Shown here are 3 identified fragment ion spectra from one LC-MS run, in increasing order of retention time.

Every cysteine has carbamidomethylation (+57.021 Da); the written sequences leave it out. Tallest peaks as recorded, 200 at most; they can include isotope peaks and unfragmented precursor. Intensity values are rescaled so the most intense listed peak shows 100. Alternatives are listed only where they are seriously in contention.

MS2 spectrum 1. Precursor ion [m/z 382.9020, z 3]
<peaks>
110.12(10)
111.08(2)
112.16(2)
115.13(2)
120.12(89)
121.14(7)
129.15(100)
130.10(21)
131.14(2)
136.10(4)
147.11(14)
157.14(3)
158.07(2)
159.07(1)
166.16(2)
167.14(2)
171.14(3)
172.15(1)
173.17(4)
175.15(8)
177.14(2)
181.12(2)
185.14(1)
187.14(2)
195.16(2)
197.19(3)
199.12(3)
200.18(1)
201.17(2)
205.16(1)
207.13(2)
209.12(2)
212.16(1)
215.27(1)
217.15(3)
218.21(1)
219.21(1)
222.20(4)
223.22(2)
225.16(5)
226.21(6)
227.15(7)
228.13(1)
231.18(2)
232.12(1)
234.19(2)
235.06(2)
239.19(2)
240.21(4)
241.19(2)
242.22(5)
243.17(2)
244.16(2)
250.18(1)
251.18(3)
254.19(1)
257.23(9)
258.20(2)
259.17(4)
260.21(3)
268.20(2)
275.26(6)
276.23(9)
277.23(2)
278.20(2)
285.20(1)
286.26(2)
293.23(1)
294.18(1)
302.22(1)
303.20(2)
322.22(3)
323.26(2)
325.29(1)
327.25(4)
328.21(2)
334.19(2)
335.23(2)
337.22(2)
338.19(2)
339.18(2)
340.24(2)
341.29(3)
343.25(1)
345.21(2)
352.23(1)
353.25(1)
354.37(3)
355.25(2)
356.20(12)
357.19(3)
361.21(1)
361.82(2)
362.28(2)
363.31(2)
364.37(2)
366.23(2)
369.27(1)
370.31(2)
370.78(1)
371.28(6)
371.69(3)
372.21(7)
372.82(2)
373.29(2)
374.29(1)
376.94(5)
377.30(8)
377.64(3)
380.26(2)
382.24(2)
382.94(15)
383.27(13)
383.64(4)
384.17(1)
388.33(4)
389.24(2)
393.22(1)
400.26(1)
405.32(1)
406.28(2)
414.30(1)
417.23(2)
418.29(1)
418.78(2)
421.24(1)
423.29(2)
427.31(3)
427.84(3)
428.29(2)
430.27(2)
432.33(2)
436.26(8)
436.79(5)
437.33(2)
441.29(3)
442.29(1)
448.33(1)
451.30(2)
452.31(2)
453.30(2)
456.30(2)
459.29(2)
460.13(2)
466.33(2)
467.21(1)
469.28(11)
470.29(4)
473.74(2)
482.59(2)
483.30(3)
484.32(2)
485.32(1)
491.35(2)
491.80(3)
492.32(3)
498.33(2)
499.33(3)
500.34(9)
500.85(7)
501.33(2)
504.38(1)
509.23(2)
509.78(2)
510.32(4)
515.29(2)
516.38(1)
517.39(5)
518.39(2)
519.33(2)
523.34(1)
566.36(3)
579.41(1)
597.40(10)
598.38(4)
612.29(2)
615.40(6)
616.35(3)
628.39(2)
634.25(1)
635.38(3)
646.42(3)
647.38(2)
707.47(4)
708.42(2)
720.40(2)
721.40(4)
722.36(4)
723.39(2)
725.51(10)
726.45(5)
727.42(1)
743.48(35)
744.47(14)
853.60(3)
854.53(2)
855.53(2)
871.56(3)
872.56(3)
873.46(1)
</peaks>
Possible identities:
  FKKPEELKK: 0.99
Modified residues: none
Bonds covered: 7 of 8
Source protein: Uncharacterized protein (Nmar_0045, A9A536)
Location: 23-31
Labelled peaks: 120.12 imm F, 129.15 y1-H2O, 147.11 y1, 257.23 y2-H2O, 275.26 y2, 276.23 b2, 388.33 y3, 500.34 y8++ or y4-NH3, 517.39 y4, 518.39 y4 iso1, 646.42 y5, 725.51 y6-H2O, 743.48 y6, 744.47 y6 iso1, 871.56 y7, 872.56 b7, 873.46 b7 iso1

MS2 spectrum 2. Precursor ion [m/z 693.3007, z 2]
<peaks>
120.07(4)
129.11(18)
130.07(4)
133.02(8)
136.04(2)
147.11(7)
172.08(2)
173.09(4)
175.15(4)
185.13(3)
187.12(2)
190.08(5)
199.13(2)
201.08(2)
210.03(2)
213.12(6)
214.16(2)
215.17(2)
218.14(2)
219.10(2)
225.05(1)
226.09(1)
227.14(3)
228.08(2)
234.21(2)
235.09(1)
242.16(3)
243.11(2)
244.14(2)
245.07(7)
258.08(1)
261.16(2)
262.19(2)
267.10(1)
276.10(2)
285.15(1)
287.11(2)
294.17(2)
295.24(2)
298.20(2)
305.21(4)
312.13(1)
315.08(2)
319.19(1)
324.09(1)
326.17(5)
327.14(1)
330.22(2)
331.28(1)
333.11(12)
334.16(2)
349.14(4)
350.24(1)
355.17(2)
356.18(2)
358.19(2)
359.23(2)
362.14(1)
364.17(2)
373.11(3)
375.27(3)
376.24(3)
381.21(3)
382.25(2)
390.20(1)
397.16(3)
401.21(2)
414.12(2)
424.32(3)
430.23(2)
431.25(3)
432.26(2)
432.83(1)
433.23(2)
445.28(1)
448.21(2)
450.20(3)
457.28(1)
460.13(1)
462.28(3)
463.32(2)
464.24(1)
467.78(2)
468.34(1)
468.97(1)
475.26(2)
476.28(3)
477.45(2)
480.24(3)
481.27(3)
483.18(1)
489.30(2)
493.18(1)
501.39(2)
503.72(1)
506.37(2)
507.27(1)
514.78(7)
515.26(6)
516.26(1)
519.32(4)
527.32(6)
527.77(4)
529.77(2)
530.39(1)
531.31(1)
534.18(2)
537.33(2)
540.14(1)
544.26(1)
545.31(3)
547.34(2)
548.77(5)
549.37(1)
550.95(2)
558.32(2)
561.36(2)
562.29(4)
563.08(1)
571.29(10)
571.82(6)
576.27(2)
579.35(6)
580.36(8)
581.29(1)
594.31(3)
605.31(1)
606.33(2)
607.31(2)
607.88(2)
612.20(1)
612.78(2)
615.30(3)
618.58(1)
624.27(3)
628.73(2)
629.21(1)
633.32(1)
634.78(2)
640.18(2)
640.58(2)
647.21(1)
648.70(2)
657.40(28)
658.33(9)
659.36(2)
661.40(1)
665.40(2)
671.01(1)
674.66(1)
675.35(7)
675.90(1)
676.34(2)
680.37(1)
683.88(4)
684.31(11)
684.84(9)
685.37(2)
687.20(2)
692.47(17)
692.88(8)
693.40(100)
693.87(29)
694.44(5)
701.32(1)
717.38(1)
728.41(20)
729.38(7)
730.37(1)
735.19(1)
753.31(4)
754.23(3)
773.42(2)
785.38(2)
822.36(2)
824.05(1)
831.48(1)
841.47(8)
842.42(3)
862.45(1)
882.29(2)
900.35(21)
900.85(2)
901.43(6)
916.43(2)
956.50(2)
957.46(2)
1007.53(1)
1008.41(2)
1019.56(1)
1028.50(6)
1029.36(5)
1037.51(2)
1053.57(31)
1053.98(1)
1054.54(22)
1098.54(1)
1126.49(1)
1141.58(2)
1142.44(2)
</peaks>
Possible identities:
  EDIKFECDSDK: 0.99
Modified residues: only the fixed ones
Bonds covered: 7 of 10
Source protein: Histidine kinase (Nmar_1247, A9A1G4)
Location: 432-442
Labelled peaks: 120.07 imm F, 129.11 y1-H2O, 147.11 y1, 227.14 b2-H2O, 244.14 y2-H2O, 245.07 b2, 330.22 a3, 349.14 y3, 358.19 b3, 514.78 y8++, 571.29 y9++, 615.30 b5-H2O, 624.27 y5, 633.32 b5, 684.31 precursor-H2O++, 753.31 y6, 900.35 y7, 1028.50 y8, 1037.51 b8, 1141.58 y9

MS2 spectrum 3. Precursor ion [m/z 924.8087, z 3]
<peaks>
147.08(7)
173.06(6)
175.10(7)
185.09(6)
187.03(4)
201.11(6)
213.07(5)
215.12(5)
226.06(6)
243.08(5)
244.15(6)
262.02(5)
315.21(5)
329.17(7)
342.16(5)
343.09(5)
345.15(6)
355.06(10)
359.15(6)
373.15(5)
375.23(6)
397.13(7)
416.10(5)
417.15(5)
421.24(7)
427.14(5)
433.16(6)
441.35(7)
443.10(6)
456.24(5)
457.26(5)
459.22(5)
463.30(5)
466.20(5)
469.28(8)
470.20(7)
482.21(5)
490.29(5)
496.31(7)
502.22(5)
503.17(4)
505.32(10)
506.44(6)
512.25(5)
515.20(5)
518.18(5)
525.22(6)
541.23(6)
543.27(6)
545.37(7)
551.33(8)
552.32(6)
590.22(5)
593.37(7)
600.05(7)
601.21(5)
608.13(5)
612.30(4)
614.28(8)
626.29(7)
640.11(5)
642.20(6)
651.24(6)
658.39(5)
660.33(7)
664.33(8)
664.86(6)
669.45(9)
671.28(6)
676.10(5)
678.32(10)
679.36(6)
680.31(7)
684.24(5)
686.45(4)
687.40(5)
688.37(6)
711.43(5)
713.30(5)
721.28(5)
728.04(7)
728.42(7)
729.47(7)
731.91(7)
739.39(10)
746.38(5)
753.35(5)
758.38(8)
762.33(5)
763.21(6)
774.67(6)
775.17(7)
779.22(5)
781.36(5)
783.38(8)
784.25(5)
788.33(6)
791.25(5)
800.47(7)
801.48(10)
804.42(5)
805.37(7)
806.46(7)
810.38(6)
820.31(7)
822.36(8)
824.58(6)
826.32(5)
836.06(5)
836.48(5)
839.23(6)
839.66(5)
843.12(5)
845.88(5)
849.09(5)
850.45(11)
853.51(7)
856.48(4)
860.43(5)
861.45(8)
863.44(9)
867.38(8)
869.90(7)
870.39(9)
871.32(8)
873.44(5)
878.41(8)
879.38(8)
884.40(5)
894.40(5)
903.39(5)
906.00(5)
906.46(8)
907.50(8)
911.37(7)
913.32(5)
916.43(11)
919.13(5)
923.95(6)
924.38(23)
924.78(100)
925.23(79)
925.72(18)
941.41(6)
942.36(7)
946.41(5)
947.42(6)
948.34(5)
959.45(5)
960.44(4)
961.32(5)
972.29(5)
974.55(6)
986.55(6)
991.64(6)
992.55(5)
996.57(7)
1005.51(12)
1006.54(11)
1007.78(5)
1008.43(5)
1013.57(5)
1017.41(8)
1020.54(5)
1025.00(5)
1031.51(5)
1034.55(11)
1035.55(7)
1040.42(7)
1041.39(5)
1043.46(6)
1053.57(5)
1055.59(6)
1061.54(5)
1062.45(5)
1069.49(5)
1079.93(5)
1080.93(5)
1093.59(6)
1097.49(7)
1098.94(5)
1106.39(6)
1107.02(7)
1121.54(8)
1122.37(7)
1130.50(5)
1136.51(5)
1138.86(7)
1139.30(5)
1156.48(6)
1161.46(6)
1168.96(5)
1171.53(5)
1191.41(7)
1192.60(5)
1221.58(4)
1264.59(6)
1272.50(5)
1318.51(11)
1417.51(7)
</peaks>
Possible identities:
  LRPVTTIGPVPSHVFMVSADMSDSTK: 0.90
Modified residues: none
Bonds covered: 10 of 25
Source protein: Phosphonate ABC transporter, periplasmic phosphonate-binding protein (Nmar_0875, A9A1D6)
Location: 275-300
Labelled peaks: 147.08 y1, 466.20 b4, 728.04 b14++, 781.36 b7, 783.38 y7, 784.25 y7 iso1, 801.48 b15++, 869.90 y16++, 941.41 y9, 996.57 y19++, 1034.55 b10, 1035.55 b10 iso1, 1040.42 y10, 1041.39 y10 iso1, 1171.53 y11, 1318.51 y12, 1417.51 y13

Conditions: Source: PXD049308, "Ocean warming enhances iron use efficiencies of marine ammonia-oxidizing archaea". Organism of origin: Nitrosopumilus maritimus SCM1. Recorded for this sample: strain: SCM1; material: whole cells; medium: trace metal clean medium with 1 mM ammonia. The protein sample was treated with trypsin for digestion. Acquisition was done on Orbitrap Fusion. The fragment scans are low resolution (about ±0.5 m/z).